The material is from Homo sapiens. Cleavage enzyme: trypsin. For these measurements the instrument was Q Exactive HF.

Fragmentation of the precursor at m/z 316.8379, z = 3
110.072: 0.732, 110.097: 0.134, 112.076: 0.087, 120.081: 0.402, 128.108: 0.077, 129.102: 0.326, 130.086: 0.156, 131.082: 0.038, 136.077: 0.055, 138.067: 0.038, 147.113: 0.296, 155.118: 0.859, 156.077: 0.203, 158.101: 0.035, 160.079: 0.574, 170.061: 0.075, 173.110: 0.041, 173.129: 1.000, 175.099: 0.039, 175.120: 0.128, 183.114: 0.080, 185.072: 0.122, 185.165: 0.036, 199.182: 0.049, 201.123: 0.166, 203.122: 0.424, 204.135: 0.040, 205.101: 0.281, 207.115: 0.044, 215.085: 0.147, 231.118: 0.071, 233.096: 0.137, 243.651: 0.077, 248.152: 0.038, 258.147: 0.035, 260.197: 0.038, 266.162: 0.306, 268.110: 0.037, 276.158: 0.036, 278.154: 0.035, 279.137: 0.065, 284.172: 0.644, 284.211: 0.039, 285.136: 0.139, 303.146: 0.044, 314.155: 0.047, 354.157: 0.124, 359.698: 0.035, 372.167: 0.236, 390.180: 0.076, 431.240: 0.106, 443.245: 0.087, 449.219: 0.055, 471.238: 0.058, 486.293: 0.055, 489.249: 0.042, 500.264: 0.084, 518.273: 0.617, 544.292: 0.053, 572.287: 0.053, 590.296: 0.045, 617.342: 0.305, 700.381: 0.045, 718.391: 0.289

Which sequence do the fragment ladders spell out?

Given a precursor m/z of 316.8379 and a charge of 3+, the neutral mass equals 947.492 Da.

The y series goes from the C-terminus, and its starting value is water plus a proton (19.018):
y1 147.113: +128.095 = K
y2 284.172: +137.059 = H
y(n) 617.342: +333.170 = a stretch of undetermined residues
y(n) 718.391: +101.049 = T
Remainder from the last y ion to MH+: 230.11 = a gap (could be E + T, or M + V, in either order)

The b ions, taken from the N-terminus, build up from a proton (1.007):
b2 231.118: +230.111 = a gap (could be M + V, in either order)
b4 431.240: +200.122 = a gap (could be L/I + S, or T + V, in either order)
b5 518.273: +87.033 = S
Mass difference, last b ion to MH+ minus H2O: 412.22 = a stretch of undetermined residues

Between the cleavages of b 431.240 and y 617.342, by the precursor mass: 99.08 = V
Between the cleavages of b 518.273 and y 284.172, by the precursor mass: 147.06 = F

So far the sequence reads [gap 230.111]TVSFHK, with masses in place of the unread parts.

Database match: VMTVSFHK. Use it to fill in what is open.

230.111 = VM (calculated 230.109)
Peptide mass: 947.490 Da (calculated).

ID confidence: 99%
Labelled peaks:
147.113 → y1
284.172 → y2
617.342 → y5
718.391 → y6
359.698 → y6++
231.118 → b2
431.240 → b4
518.273 → b5
129.102 → y1-H2O
130.086 → y1-NH3
266.162 → y2-H2O
500.264 → y4-H2O
700.381 → y6-H2O
314.155 → b3-H2O
203.122 → a2
354.157 → int(SFH-H2O)
372.167 → int(SFH)
471.238 → int(VSFH)
110.072 → immonium H
120.081 → immonium F